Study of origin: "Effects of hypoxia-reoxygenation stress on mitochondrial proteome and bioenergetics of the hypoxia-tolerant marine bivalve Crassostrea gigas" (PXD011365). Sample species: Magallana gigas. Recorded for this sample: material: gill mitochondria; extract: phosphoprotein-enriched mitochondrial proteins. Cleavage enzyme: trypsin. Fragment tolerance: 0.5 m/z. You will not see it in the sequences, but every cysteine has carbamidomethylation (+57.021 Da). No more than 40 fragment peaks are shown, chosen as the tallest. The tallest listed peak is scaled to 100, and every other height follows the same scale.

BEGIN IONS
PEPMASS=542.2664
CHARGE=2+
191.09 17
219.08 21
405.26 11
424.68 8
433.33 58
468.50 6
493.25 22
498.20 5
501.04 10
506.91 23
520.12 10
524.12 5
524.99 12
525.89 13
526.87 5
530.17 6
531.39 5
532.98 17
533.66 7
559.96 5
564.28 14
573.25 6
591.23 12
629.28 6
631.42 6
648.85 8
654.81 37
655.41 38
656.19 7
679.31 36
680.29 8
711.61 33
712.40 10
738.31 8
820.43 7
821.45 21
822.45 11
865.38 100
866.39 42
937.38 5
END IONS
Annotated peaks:
191.09: a2
219.08: b2
405.26: b3
433.33: y7++
493.25: y4
506.91: y8++
520.12: b4
564.28: y5
573.25: b5-H2O
591.23: b5
679.31: y6
680.29: y6 isotope
738.31: b6
865.38: y7
937.38: b8
Candidate: AFWDAFQAK
Certainty: 99%
Modifications: none; Chemical formula: C53H70N12O13; Mass error: -0.3 ppm; Share of listed intensity explained: 52%; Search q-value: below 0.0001